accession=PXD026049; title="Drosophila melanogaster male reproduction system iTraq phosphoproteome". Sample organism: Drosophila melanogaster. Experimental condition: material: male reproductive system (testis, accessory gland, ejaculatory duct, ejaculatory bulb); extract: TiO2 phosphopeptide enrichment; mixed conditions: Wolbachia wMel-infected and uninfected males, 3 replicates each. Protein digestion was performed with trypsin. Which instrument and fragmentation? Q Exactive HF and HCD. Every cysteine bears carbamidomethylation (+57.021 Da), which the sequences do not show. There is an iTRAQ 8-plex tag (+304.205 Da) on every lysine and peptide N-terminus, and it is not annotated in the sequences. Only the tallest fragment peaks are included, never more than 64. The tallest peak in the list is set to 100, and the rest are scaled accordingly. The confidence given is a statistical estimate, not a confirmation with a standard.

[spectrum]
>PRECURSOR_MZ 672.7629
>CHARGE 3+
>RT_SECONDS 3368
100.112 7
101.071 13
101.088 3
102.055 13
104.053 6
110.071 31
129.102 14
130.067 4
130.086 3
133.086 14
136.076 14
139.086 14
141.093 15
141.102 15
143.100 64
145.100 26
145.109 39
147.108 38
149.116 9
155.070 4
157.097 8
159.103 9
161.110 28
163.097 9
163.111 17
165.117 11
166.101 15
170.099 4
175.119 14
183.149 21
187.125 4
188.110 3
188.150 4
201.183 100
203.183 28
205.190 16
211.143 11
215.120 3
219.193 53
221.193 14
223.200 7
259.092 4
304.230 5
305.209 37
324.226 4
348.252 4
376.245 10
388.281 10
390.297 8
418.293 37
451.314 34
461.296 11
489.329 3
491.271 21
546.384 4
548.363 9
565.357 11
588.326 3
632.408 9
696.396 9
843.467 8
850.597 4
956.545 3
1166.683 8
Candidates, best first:
1) IKPILFMNK, 90%
Molecular formula: C74[13C]21H162N21[15N]3O20S | Precursor error: -3.2 ppm | Intensity explained: 17% | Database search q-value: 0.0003 | Source protein: Eukaryotic translation elongation factor 2 (eEF2, P13060) | Protein positions: 155-163 | Protein's organism: Drosophila melanogaster | Neutral mass: 2015.267 Da | Residues the ladder does not order: P3-I4
Peaks accounted for: 451.314: y1; 565.357: y2; 696.396: y3; 843.467: y4; 956.545: y5; 1166.683: y7; 418.293: b1; 850.597: b2; 390.297: a1; 104.053: immonium M; 305.209: intact tag